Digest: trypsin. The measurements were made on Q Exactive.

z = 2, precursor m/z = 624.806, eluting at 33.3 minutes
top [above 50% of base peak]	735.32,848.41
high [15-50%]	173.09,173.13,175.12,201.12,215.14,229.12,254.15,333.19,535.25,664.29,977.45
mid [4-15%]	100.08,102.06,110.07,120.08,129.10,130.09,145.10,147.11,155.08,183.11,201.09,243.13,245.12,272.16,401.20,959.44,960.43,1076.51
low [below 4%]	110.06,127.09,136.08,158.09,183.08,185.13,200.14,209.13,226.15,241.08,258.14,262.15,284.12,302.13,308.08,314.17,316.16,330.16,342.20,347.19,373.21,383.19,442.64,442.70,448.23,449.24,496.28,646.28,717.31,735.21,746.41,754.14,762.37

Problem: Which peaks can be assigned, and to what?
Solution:
| m/z | ion |
|---|---|
| 175.12 | y1 +R |
| 262.15 | y2 +S |
| 333.19 | y3 +A |
| 535.25 | y5 +SD |
| 664.29 | y6 +E |
| 735.32 | y7 +A |
| 848.41 | y8 +I |
| 977.45 | y9 +E |
| 1076.51 | y10 +V |
| 173.09 | b2 +AT |
| 272.16 | b3 +V |
| 401.20 | b4 +E |
| 158.09 | y1-17 |
| 245.12 | y2-17 |
| 316.16 | y3-17 |
| 646.28 | y6-18 |
| 717.31 | y7-18 |
| 959.44 | y9-18 |
| 960.43 | y9-17 |
| 155.08 | b2-18 |
| 254.15 | b3-18 |
| 383.19 | b4-18 |
| 496.28 | b5-18 |
| 145.10 | a2 |
| 173.13 | internal TV-28 |
| 183.08 | internal AE-18 |
| 183.11 | internal TV-18 |
| 185.13 | internal IA |
| 201.09 | internal AE |
| 201.12 | internal TV |
| 215.14 | internal EI-28 |
| 229.12 | internal VE |
| 243.13 | internal EI |
| 314.17 | internal EIA |
| 330.16 | internal TVE |
| 342.20 | internal VEI |
| 102.06 | E immonium |

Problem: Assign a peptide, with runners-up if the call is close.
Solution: ATVEIAESDASR
Chance of being right: 0.99
Close rivals: none in contention